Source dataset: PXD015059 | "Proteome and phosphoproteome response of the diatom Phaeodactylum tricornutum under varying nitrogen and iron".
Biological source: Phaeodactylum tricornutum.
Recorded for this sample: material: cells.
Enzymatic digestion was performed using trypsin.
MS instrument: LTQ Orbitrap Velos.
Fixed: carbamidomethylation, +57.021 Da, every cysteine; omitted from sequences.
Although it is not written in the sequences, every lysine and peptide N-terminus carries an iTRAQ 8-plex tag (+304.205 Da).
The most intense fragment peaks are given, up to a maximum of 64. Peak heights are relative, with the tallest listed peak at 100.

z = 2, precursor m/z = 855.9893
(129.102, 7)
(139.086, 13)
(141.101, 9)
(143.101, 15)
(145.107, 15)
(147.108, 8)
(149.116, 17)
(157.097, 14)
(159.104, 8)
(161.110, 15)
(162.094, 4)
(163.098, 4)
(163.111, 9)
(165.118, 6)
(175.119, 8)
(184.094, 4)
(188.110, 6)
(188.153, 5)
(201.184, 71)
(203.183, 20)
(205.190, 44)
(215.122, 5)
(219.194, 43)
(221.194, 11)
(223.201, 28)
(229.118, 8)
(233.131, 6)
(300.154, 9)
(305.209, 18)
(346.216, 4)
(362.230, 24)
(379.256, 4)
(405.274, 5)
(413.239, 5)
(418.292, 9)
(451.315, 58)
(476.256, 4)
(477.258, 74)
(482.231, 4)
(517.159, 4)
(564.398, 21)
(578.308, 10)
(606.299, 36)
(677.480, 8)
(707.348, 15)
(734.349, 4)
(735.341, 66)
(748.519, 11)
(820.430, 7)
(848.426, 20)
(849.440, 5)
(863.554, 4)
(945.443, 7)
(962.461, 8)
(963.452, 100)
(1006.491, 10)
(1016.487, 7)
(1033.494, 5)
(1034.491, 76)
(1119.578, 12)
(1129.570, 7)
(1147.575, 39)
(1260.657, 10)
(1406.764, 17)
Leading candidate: GDEELDALIK
Assignment confidence: almost certain
Modifications: only the fixed ones; Elemental formula: C61[13C]14H127N17[15N]2O25; Monoisotopic mass: 1709.9661 Da; Precursor mass error: -1.2 ppm; Bonds covered: 9 of 9; Protein: Histone H2A (PTTT1_LOCUS25126, A0A8J9X5B1); Precursor neutral mass: 1709.964 Da; Residues whose order the peaks leave open: none
What each peak is:
m/z 963.452: b6
m/z 1034.491: b7
m/z 477.258: b2
m/z 735.341: b4
m/z 451.315: y1
m/z 1147.575: b8
m/z 606.299: b3
m/z 362.230: b1
m/z 564.398: y2
m/z 848.426: b5
m/z 305.209: tag ion
m/z 707.348: a4
m/z 1119.578: a8
m/z 748.519: y4
m/z 578.308: a3
m/z 1260.657: b9
m/z 1006.491: a7
m/z 300.154: int. LDA
m/z 229.118: int. LD
m/z 677.480: y3
m/z 1129.570: b8-H2O
m/z 820.430: a5
m/z 1016.487: b7-H2O
m/z 945.443: b6-H2O
m/z 413.239: int. LDAL